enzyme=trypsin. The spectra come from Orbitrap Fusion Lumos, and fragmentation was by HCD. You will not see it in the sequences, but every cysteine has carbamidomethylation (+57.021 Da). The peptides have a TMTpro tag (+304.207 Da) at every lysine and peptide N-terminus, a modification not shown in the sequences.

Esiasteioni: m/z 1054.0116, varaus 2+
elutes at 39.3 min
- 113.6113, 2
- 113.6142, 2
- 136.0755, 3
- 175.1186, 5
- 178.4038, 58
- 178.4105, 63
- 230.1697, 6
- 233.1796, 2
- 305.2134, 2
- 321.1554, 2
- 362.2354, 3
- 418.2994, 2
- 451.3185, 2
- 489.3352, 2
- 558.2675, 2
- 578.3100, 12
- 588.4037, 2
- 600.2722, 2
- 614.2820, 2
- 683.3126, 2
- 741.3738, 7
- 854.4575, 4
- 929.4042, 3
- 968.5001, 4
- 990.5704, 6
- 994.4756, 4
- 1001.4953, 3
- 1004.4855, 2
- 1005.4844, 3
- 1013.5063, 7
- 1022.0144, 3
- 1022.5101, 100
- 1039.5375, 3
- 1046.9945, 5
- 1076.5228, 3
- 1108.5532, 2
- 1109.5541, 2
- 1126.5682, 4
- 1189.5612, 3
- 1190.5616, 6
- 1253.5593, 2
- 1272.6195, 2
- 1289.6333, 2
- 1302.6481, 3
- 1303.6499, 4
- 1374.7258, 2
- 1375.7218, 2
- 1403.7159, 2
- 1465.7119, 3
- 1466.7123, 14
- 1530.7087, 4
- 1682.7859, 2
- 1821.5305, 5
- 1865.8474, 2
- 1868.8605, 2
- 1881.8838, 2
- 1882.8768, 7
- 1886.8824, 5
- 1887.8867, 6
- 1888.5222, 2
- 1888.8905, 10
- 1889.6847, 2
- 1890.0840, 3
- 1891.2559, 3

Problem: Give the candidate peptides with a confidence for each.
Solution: GTDYINASYIM(+15.99)GYYR (prob. 0.99)

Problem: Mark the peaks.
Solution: y1 at 175.1186; y4 at 558.2675; y10 at 1253.5593; b1 at 362.2354; b3 at 578.3100; b4 at 741.3738; b5 at 854.4575; b6 at 968.5001; b7 at 1039.5375; b8 at 1126.5682; b9 at 1289.6333; y2-NH3 at 321.1554; y8-CH4SO at 1004.4855; y10-CH4SO at 1189.5612; y11-CH4SO at 1302.6481; y12-CH4SO at 1465.7119; b7-NH3 at 1022.5101; b8-H2O at 1108.5532; precursor-CH4SO^2+ at 1022.0144; imm(Y) at 136.0755; intact tag at 305.2134; b8-H2O 13C at 1109.5541; y11-CH4SO 13C at 1303.6499

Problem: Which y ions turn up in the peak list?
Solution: y1, y4 and y10.

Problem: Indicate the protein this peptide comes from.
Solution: Receptor-type tyrosine-protein phosphatase gamma (PTPRG, P23470), residues 1202 to 1216.

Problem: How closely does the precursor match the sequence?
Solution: Error in ppm: +1.6 (calculated m/z 1054.0099).

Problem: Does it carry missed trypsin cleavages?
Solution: None were missed.